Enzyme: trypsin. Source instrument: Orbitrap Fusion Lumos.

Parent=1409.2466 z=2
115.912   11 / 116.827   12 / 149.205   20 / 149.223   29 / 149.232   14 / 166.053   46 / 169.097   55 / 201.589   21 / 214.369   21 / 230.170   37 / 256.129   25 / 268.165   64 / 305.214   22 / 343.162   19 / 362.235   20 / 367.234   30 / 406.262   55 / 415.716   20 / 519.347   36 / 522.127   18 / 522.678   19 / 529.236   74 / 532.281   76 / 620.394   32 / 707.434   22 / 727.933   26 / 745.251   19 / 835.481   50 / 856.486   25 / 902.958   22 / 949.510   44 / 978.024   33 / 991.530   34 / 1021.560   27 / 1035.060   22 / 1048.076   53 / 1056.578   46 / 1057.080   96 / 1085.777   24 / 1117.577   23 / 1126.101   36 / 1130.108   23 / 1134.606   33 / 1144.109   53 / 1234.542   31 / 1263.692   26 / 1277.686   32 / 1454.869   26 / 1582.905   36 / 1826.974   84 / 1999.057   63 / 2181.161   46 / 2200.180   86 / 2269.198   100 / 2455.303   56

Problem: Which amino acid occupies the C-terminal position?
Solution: Residue: methionine (M).

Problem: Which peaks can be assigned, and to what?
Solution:
166.05 → y1
532.28 → y5
406.26 → b1
519.35 → b2
620.39 → b3
707.43 → b4
835.48 → b5
1021.56 → b6
1582.91 → b8
1826.97 → b10
949.51 → b11++
1999.06 → b12
1056.58 → b13++
1048.08 → b13-NH3++
2181.16 → b14-H2O
2269.20 → b15-NH3
1134.61 → b15-H2O++
169.10 → internal PA
256.13 → internal SPA
268.17 → internal PAV
343.16 → internal SSPA
367.23 → internal PAVV
305.21 → intact tag
1057.08 → b13++ 13C

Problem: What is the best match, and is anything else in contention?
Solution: [+304.2071]-TITSQWK[+304.2071]EEDATLSSPAVVM[+15.9949] (prob. 85%); else [+304.2071]-TITSQWK[+304.2071]EEDATLSSP[+15.9949]AVVM (prob. 10%)

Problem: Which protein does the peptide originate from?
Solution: Methylmalonate-semialdehyde/malonate-semialdehyde dehydrogenase [acylating], mitochondrial (Aldh6a1, Q9EQ20), residues 511 to 530.

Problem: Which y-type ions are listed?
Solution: y1 and y5.

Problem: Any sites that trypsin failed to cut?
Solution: No cut occurred after K7, so the count is 1.

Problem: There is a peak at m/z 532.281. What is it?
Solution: The signal at m/z 532.281 is annotated y5: the last 5 residues (PAVVM), charge 1+.